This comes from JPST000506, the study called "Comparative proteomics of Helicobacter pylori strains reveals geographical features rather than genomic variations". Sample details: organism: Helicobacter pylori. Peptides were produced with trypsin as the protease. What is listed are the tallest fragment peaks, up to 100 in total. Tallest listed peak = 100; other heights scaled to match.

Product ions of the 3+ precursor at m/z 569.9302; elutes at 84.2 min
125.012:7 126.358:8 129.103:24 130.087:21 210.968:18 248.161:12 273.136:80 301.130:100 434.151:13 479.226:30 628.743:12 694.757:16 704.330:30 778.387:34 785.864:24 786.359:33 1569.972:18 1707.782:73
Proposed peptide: HYTSAGVREPDSC[Carbamidomethyl]TK
P(correct): 60%
Runners-up: -
Precursor neutral mass: 1706.769 Da
Marked peaks: {"301.13": "b2", "273.14": "a2", "1707.78": "precursor", "786.36": "y14(2+) iso1", "704.33": "y13(2+)", "129.10": "y1-H2O", "785.86": "y14(2+)", "130.09": "y1-NH3", "248.16": "y2"}